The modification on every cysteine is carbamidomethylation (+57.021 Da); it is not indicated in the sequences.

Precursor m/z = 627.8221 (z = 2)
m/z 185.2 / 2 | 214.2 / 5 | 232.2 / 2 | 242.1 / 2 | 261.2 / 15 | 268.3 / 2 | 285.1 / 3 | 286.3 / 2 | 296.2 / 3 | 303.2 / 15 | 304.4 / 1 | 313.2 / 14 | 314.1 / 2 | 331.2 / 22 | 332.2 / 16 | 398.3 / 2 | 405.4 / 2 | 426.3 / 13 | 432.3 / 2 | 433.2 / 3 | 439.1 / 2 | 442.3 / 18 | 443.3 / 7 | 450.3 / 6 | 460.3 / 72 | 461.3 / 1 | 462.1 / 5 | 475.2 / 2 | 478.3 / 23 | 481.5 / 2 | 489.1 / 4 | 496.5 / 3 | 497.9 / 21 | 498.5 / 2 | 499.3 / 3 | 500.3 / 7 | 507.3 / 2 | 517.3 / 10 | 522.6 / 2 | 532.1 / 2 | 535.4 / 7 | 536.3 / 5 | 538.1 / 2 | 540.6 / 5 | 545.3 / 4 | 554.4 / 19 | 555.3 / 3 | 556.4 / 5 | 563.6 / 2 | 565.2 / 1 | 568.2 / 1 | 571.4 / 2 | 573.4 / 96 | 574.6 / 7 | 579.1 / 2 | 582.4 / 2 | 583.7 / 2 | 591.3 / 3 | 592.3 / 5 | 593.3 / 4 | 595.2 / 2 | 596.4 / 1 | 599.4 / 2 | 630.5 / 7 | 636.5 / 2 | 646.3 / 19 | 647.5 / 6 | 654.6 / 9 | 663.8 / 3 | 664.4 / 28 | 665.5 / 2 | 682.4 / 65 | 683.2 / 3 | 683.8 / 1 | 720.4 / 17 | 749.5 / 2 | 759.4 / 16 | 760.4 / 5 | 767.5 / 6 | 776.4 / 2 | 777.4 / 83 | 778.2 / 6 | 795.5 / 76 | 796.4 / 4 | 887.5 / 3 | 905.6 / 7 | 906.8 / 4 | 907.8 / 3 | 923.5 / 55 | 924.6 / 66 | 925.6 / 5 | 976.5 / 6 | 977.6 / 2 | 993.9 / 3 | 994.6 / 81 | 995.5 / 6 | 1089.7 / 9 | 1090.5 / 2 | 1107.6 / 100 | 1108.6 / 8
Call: SSGVFGFLQALE [0.99]
PTMs: none
Formula: C58H87N13O18
Precursor mass error: +0.4 ppm
From protein: Putative alpha,alpha-trehalose-phosphate synthase [UDP-forming] 106 kDa subunit (SPAC2E11.16c, O14081)
Residues: 928-939
Protein's organism: Schizosaccharomyces pombe
Measured neutral mass: 1253.630 Da
Order taken from the database: S1-G3
Annotated peaks:
ion	m/z
b3-H2O+	214.2
b3+	232.2
y2+	261.2
a4+	303.2
b4-H2O+	313.2
b4+	331.2
y3+	332.2
y4-H2O+	442.3
a5+	450.3
y4+	460.3
y4+ isotope	461.3
b5+	478.3
a6+	507.3
b6-H2O+	517.3
b6+	535.4
y5-NH3+	556.4
y5+	573.4
b7-H2O+	664.4
b7-H2O+ isotope	665.5
b7+	682.4
b7+ isotope	683.2
y6+	720.4
y7-H2O+	759.4
a8+	767.5
y7+	777.4
b8+	795.5
b8+ isotope	796.4
b9-H2O+	905.6
b9-H2O+ isotope	906.8
b9+	923.5
y8+	924.6
y8+ isotope	925.6
b10-H2O+	976.5
b10-H2O+ isotope	977.6
b10+	994.6
b10+ isotope	995.5
b11-H2O+	1089.7
b11+	1107.6
b11+ isotope	1108.6

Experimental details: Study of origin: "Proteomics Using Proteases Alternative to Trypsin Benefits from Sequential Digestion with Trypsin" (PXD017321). In terms of species, the sample is from Schizosaccharomyces pombe OY26. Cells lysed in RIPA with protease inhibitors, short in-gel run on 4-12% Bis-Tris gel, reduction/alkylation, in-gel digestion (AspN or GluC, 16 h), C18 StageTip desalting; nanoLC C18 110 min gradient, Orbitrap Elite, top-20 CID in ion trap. Recorded for this sample: strain: oy26; material: whole cell lysate; extract: in-gel digest with GluC. The peptides come from proteins digested with Glu-C. Tandem mass spectra were obtained on LTQ Orbitrap Elite by means of CID fragmentation. Fragment tolerance: 0.5 m/z.